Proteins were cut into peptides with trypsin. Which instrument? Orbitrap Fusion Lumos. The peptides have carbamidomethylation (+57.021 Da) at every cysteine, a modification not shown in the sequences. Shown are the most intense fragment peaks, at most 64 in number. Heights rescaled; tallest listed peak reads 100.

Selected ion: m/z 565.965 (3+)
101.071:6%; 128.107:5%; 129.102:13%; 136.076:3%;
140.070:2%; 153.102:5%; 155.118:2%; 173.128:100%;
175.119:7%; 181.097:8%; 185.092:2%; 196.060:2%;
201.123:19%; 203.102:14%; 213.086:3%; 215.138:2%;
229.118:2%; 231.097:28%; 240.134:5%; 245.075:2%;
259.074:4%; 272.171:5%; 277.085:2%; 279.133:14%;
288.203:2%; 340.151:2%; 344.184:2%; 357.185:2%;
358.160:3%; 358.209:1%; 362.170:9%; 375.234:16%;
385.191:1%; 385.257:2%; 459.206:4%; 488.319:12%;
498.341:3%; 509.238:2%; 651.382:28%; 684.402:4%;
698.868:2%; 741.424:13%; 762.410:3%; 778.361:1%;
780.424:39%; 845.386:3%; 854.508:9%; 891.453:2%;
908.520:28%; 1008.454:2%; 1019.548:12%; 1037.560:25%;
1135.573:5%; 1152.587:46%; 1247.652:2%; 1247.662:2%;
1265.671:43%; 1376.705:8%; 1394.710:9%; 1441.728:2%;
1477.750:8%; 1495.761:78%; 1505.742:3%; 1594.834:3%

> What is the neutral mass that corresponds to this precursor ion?
Mass (neutral) 1694.873 Da, computed as (m/z − 1.00728) × 3.

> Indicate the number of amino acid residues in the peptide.
Residue count: 14.

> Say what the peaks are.
imm Y (136.076), a2 (173.128), y1 (175.119), b2 (201.123), internal-TE-CO (203.102), internal-TE-H2O (213.086), internal-ID (229.118), internal-TE (231.097), internal-DE (245.075), y2 (288.203), internal-EID-H2O (340.151), internal-EID (358.160), y3-NH3 (358.209), y3 (375.234), internal-TEID (459.206), y4 (488.319), y5 (651.382), y6-H2O (762.410), y6 (780.424), y7 (908.520), y8-H2O (1019.548), y8 (1037.560), y9 (1152.587), y10-H2O (1247.662), y10 (1265.671), y11-H2O (1376.705), y11 (1394.710), y12-H2O (1477.750), y12 (1495.761), y13 (1594.834)

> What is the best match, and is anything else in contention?
TVTEIDEKEYISLR
Match probability: 0.99
Also possible: none close